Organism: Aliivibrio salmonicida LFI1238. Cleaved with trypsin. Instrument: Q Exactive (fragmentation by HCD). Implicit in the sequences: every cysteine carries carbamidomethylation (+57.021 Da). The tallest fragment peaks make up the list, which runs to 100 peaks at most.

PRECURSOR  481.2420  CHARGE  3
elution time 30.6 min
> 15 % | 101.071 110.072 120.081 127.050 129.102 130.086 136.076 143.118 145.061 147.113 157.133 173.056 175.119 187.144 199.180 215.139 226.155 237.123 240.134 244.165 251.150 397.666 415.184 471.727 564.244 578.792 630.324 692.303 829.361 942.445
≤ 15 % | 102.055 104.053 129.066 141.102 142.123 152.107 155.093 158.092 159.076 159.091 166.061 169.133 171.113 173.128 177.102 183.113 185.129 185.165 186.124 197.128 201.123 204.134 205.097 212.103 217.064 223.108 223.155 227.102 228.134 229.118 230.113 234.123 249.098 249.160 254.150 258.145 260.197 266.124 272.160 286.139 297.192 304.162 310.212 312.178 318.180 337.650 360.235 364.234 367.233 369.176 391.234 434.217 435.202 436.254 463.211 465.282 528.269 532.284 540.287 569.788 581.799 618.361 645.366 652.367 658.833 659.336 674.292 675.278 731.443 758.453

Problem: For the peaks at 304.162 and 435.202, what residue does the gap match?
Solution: The difference is 131.040, which corresponds to methionine (M), residue mass 131.040.

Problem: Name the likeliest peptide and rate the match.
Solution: DGLTLIHQEMER
Reliability: 0.99
Lower-ranked matches: none in contention

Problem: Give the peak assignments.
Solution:
Imm-Q 101.071
Imm-E 102.055
Imm-M 104.053
Imm-H 110.072
a2 145.061
y1-NH3 158.092
b2 173.056
y1 175.119
GLT-H2O internal 254.150
a3 258.145
GLT internal 272.160
b3 286.139
y2 304.162
y5-H2O²⁺ 337.650
LIH internal 364.234
b4-H2O 369.176
y6²⁺ 415.184
y3 435.202
y7-NH3²⁺ 463.211
TLIH internal 465.282
y7²⁺ 471.727
y8²⁺ 528.269
y4 564.244
y9²⁺ 578.792
y5-H2O 674.292
y5-NH3 675.278
y5 692.303
y6 829.361
y7 942.445

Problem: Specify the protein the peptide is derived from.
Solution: DNA-damage-inducible protein I (DinI) (VSAL_I1396, B6EKQ8), residues 15 to 26.

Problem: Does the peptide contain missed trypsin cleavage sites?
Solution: There are none.

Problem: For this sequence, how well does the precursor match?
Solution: theoretical_mz=481.2416; error=+0.7 ppm.